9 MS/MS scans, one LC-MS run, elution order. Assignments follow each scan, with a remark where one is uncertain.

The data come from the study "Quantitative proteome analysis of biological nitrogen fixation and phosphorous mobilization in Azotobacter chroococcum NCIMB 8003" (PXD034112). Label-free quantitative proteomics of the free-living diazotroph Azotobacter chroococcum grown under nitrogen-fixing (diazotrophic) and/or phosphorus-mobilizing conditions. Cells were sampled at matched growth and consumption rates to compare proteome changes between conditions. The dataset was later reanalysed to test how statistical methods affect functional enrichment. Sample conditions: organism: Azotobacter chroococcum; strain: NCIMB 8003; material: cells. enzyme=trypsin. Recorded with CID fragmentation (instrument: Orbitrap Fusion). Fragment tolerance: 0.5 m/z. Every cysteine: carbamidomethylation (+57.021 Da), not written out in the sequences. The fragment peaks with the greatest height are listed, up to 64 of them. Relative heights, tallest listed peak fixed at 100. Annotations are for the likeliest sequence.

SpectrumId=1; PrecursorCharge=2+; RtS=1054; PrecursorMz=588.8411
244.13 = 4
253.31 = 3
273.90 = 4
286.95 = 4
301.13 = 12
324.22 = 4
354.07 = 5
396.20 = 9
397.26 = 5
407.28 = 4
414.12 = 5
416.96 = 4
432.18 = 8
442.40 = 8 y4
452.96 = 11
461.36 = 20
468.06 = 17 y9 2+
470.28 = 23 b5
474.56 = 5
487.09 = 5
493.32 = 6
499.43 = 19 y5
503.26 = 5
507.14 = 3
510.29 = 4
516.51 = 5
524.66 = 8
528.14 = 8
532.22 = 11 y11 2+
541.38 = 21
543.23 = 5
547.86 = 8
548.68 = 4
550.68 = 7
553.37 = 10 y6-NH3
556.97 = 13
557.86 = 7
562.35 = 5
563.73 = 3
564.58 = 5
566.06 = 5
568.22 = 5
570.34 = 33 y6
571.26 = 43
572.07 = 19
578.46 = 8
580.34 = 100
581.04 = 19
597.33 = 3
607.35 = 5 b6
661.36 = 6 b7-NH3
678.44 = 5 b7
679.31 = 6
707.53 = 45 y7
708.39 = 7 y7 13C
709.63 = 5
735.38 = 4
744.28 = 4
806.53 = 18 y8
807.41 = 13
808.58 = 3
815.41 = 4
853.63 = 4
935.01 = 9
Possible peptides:
#1 NGAKVHAGPAVR (high, 99%)

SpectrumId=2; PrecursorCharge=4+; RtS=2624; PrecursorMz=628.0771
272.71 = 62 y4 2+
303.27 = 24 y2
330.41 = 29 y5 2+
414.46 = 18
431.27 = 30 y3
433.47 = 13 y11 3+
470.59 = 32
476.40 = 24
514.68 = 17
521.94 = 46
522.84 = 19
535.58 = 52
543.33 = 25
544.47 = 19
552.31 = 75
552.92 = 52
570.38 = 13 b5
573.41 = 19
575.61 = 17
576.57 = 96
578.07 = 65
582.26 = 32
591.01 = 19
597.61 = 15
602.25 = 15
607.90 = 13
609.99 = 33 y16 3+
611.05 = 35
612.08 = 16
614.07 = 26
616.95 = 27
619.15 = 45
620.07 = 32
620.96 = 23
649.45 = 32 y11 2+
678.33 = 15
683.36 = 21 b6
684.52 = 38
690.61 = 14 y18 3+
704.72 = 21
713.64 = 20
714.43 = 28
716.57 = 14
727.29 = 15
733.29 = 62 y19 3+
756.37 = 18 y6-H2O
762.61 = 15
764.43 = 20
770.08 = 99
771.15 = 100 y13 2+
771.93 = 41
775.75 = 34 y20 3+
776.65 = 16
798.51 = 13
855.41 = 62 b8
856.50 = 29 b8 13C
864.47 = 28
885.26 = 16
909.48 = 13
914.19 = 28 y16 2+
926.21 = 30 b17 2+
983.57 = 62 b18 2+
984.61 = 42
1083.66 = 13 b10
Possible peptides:
#1 AIQKELGDIDEGHSEIDDLKQR (high, 99%)

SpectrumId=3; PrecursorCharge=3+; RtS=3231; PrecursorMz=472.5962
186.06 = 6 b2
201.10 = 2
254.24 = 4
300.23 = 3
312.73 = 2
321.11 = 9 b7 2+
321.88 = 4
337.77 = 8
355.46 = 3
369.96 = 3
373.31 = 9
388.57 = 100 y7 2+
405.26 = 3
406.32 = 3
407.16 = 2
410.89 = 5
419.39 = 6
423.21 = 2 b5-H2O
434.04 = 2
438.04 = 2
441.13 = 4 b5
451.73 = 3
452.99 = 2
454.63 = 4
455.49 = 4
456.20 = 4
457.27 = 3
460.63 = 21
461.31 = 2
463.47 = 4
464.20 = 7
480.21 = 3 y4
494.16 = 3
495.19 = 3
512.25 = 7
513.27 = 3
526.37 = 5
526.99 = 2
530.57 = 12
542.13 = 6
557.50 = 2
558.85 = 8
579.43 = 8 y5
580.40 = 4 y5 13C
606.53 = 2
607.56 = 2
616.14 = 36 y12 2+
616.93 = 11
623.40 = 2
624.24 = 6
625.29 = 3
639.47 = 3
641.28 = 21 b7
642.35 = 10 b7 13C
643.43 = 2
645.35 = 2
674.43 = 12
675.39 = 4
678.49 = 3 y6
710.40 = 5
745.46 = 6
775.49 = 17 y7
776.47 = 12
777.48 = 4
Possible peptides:
#1 NAPASAEPVVSVFK (high, 99%)

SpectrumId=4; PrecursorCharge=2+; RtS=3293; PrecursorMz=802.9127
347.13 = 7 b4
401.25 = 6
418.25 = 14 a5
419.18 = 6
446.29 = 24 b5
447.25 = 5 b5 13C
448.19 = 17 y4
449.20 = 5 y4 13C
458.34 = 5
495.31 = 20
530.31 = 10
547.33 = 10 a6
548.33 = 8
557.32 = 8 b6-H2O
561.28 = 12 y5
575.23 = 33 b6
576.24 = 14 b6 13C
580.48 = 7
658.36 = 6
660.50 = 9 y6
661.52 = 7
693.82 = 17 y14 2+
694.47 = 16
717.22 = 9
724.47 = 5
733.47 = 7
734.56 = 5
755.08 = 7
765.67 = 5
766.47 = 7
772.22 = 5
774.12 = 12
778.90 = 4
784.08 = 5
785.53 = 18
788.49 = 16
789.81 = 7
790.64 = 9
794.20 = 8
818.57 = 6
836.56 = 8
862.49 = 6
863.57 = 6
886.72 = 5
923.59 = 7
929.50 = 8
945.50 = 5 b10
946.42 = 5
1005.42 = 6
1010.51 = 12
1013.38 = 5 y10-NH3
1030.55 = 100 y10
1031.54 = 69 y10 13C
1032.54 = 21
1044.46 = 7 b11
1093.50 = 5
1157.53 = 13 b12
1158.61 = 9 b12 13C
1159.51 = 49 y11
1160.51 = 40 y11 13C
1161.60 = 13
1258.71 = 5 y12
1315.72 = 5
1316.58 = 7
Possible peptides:
#1 AFAGVEPDSAVISADR (high, 99%)

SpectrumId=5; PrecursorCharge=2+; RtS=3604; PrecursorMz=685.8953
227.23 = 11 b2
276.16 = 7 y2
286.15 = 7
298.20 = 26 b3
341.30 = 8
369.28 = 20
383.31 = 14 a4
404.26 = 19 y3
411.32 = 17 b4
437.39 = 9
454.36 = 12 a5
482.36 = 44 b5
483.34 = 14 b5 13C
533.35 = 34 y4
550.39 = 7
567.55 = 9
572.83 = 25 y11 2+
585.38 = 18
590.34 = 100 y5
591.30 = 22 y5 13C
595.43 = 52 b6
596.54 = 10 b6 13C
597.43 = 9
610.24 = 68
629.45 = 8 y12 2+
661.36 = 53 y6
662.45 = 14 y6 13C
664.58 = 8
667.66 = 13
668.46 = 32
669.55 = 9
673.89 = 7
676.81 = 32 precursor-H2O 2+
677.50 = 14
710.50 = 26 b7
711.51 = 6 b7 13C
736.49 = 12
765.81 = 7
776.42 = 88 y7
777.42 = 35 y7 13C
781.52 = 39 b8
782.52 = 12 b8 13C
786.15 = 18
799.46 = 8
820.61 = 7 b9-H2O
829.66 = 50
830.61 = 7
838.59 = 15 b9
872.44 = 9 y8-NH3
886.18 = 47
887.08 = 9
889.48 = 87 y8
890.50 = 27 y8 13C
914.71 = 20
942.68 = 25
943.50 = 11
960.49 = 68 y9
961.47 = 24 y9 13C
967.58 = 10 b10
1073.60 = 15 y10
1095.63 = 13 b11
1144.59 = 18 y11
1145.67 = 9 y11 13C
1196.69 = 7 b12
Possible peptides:
#1 LLALALDAGEQTR (high, 99%)

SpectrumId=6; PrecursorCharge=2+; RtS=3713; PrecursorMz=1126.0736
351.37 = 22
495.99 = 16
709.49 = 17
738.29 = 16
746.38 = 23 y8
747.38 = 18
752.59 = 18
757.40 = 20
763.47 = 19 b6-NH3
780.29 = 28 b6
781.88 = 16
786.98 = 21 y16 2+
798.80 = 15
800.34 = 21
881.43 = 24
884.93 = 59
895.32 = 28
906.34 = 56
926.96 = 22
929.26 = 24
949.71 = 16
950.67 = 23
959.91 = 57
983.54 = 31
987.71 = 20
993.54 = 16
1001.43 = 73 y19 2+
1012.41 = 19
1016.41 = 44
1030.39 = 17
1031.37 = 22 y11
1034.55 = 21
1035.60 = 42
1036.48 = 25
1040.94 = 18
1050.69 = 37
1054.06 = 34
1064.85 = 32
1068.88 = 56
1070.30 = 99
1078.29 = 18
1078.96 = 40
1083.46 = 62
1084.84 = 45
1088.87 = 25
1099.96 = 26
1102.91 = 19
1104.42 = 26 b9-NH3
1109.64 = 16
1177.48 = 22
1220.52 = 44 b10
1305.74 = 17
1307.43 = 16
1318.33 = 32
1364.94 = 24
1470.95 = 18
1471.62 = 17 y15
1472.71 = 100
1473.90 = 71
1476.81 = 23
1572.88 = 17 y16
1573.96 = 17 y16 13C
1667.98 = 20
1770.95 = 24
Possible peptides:
#1 LHWNQTPDEVLGDASGVTGVR (fairly high, 90%)

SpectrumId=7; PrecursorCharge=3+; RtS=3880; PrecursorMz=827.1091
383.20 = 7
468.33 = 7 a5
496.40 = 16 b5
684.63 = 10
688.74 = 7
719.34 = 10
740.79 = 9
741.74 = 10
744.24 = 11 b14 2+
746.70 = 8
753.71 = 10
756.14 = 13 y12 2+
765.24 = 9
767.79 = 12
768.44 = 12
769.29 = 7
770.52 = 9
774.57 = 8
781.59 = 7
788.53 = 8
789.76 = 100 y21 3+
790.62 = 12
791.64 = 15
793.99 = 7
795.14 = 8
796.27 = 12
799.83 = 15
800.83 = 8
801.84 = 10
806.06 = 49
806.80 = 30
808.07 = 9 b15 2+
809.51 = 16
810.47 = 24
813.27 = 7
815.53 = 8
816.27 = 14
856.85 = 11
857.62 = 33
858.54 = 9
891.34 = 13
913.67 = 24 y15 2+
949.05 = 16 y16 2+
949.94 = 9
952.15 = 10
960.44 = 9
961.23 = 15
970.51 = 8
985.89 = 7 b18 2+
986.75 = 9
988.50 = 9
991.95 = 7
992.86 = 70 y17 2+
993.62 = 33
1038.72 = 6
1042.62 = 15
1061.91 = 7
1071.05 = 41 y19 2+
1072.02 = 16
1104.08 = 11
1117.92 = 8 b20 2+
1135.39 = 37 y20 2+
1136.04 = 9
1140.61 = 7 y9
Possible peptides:
#1 LPEGVSALSDEQLM[Oxidation]QLKNTYVK (high, 99%)

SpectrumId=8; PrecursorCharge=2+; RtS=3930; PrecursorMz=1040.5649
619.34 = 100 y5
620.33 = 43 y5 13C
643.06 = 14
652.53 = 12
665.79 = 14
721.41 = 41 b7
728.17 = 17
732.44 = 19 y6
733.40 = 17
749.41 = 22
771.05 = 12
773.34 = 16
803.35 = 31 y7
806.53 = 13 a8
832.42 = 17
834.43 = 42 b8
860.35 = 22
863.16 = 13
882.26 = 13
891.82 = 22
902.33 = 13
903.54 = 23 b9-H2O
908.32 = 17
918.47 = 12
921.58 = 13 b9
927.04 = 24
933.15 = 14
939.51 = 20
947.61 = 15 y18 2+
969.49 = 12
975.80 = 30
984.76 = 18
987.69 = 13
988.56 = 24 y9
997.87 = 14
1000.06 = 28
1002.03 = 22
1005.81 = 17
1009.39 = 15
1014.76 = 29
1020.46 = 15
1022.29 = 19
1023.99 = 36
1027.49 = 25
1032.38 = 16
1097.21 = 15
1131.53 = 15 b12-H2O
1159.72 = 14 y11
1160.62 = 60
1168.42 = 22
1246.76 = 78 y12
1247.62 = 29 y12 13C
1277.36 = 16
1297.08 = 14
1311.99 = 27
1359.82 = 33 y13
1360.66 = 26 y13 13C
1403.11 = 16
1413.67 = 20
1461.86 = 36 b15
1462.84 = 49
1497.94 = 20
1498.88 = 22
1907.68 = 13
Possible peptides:
#1 GELGNLHLSGNGQALPFSLR (fairly high, 90%)

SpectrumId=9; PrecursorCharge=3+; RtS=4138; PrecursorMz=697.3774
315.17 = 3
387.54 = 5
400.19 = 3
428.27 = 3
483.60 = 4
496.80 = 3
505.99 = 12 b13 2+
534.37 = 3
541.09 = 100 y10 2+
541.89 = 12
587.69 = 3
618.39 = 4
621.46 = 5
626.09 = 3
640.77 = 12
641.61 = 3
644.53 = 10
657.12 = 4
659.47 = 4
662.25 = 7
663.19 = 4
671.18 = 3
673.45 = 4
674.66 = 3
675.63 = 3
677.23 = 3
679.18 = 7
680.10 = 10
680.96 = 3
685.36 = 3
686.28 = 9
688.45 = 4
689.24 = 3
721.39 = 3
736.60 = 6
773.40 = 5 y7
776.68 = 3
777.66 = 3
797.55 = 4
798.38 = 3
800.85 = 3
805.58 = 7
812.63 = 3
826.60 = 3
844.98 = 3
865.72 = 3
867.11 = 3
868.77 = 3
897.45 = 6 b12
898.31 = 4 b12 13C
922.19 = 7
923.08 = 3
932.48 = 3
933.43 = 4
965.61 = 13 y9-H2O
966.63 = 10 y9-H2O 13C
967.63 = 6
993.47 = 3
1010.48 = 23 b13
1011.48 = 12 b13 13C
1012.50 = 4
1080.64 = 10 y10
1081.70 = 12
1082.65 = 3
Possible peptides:
#1 EAPASGAAGGAGIPPIPPVDFAK (low, 60%)